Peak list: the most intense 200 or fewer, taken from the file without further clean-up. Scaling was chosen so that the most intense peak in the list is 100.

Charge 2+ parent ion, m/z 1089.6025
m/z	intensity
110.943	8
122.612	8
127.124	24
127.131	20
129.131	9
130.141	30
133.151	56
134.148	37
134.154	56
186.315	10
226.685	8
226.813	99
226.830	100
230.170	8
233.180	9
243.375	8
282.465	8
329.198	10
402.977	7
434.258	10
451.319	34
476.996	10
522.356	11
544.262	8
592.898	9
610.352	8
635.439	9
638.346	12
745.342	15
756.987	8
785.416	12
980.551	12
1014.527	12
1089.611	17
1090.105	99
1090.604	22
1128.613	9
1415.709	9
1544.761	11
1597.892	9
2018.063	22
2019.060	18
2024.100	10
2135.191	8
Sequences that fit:
  [+304.2071]-EGFFTQLATDELAK[+304.2071] - 0.99
Modifications: a TMTpro tag on the N-terminus and a TMTpro tag on K14
Chemical formula: C87[13C]14H158N18[15N]4O30
Precursor mass error: +1.8 ppm
Share of listed intensity explained: 38%
Order not shown by the fragments: G2-F3, T5-Q6, L7-A8, T9-E11
Assignments:
134.154 → reporter
133.151 → reporter
134.148 → reporter
451.319 → y1
130.141 → reporter
127.124 → reporter
127.131 → reporter
1014.527 → b6
785.416 → b4
638.346 → b3
980.551 → y6
522.356 → y2
434.258 → b1
129.131 → reporter
635.439 → y3
610.352 → a3

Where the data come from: The enzyme used for digestion was trypsin. Instrument of acquisition: Orbitrap Fusion Lumos.